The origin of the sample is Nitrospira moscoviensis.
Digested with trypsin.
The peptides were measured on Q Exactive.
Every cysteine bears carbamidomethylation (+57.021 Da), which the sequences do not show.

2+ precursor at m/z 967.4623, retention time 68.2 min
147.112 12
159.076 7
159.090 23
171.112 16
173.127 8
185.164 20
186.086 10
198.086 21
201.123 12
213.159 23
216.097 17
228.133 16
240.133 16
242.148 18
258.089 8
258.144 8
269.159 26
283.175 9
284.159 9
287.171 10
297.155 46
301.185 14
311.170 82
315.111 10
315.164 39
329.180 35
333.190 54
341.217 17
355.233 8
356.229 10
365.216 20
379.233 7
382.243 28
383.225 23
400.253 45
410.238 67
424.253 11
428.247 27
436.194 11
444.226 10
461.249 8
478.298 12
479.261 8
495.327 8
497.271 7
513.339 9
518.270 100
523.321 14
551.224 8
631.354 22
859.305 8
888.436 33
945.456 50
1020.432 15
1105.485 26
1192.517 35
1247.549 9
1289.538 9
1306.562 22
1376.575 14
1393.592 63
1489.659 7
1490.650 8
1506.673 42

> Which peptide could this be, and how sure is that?
LGGTVLSNSCGPCIGQWK
Match confidence: almost certain, 99%

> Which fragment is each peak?
y4	518.270
b4-H2O	311.170
b5-H2O	410.238
y12	1393.592
y2	333.190
y8	945.456
internal-LSN-H2O	297.155
a5	400.253
y13	1506.673
internal-LSN	315.164
b4	329.180
y10	1192.517
y7	888.436
b5	428.247
y9	1105.485
W immonium	159.090
internal-VL	213.159
y5	631.354
y11	1306.562
internal-GGT-H2O	198.086
internal-VL-CO	185.164
internal-GGT	216.097
b2	171.112
internal-GTV-H2O	240.133
b3	228.133
y12-NH3	1376.575
b6-H2O	523.321
a4	301.185
internal-TV	201.123
y1	147.112
internal-CGP	315.111
y3-NH3	444.226
internal-GQ	186.086
y11-NH3	1289.538
y13-NH3 13C	1490.650
y3	461.249
internal-PC	258.089
internal-GTV	258.144
internal-TV-CO	173.127
y13-NH3	1489.659
internal-GT	159.076

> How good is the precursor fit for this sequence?
theoretical_mz=967.4666; error=-4.4 ppm.

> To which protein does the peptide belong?
Aconitate hydratase A (acnA, A0A0K2G845), residues 410 to 427.

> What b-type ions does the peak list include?
b2, b3, b4 and b5.